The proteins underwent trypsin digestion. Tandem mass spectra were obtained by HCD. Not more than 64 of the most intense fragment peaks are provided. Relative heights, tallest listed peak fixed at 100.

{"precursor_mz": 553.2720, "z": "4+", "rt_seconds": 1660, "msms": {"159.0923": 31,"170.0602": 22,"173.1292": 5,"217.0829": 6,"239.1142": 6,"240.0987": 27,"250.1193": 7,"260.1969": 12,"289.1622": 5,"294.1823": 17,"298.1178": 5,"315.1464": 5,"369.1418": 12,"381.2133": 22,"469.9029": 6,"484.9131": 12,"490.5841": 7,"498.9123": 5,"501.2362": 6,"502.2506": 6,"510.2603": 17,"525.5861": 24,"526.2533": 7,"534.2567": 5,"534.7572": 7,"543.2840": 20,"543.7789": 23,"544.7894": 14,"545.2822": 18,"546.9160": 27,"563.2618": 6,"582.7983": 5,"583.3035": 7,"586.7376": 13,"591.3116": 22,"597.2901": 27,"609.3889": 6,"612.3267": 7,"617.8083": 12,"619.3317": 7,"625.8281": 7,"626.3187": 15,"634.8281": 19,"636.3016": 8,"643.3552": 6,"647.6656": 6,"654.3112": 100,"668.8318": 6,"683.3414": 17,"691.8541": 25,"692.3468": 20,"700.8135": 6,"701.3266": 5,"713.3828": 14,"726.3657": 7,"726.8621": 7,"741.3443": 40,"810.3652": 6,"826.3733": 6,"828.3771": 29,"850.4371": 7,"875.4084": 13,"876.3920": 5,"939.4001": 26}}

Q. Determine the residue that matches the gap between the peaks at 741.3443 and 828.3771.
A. The residue matching the gap of 87.0328 is serine (S), residue mass 87.0320.

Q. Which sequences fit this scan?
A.
1. WQNRKPLSGNSNSSGSESFK - 99%

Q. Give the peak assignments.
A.
| m/z | ion |
|---|---|
| 159.0923 | imm. W |
| 217.0829 | internal SE |
| 294.1823 | y2 |
| 298.1178 | b2-NH3 |
| 315.1464 | b2 |
| 381.2133 | y3 |
| 490.5841 | b13(3+) |
| 510.2603 | y4 |
| 582.7983 | b10-NH3(2+) |
| 583.3035 | b10-NH3(2+) iso1 |
| 591.3116 | b10(2+) |
| 597.2901 | y5 |
| 625.8281 | b11-H2O(2+) |
| 626.3187 | b11-NH3(2+) |
| 634.8281 | b11(2+) |
| 636.3016 | y6-H2O |
| 654.3112 | y6 |
| 683.3414 | b12-NH3(2+) |
| 691.8541 | b12(2+) |
| 700.8135 | y14(2+) |
| 713.3828 | b5 |
| 726.3657 | b13-H2O(2+) |
| 726.8621 | b13-NH3(2+) |
| 741.3443 | y7 |
| 810.3652 | y8-H2O |
| 828.3771 | y8 |

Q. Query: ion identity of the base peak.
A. mz=654.3112; ion=y6; description=the last 6 residues (GSESFK), charge 1+

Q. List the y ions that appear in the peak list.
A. y2, y3, y4, y5, y6, y7, y8 and y14.